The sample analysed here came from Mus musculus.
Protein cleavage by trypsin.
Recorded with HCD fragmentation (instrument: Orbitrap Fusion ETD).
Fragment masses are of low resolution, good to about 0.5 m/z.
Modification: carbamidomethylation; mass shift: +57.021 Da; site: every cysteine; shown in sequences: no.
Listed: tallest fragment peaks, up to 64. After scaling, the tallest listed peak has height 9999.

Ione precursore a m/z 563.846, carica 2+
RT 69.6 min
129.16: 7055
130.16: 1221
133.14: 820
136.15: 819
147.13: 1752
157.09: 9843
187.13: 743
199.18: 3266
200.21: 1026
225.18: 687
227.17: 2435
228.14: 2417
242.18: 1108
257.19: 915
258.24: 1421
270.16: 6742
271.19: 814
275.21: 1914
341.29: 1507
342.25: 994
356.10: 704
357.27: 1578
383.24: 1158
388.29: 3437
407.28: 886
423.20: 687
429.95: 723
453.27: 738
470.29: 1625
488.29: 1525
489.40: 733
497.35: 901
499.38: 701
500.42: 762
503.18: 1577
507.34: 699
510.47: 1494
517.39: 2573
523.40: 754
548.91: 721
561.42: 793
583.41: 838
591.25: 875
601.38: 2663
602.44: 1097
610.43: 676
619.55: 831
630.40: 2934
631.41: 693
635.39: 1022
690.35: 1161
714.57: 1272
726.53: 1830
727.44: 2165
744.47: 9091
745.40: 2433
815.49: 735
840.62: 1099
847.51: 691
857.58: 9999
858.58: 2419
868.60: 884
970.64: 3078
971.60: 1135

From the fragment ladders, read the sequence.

Precursor m/z 563.846 at 2+ works out to 1125.677 Da neutral mass.

y series, read from the C-terminus, starting from water plus a proton (19.018):
y1 147.13: +128.11 = K/Q
y2 275.21: +128.08 = K/Q
y3 388.29: +113.08 = L/I
y4 517.39: +129.10 = E
y5 630.40: +113.01 = L/I
y6 744.47: +114.07 = N
y7 857.58: +113.11 = L/I
y8 970.64: +113.06 = L/I
The last y ion falls 156.04 short of MH+, which corresponds to a gap that could be R, or G + V

From the N-terminus, the b series, with one proton (1.007) as its origin:
b? 157.09: +156.08 = a gap that could be R, or G + V
b? 270.16: +113.07 = L/I
b? 383.24: +113.08 = L/I
b? 497.35: +114.11 = N
b? 610.43: +113.08 = L/I

Reading, N- to C-terminus: <gap 156.08>LLNLEL(K/Q)(K/Q) (unresolved stretches are given as masses). L stands for leucine or isoleucine, which have the same mass.

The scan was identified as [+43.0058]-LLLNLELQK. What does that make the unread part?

156.08 = [+43.0058]-L (calculated 156.090)
Total: 1125.676 Da calculated, 1125.677 Da from the precursor.

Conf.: 0.90
Fragment matches: 147.13 y1 | 275.21 y2 | 388.29 y3 | 517.39 y4 | 630.40 y5 | 744.47 y6 | 857.58 y7 | 970.64 y8 | 157.09 b1 | 270.16 b2 | 383.24 b3 | 497.35 b4 | 610.43 b5 | 257.19 y2-H2O | 499.38 y4-H2O | 500.42 y4-NH3 | 727.44 y6-NH3 | 129.16 a1 | 242.18 a2 | 631.41 y5 M+1 | 745.40 y6 M+1 | 858.58 y7 M+1 | 971.60 y8 M+1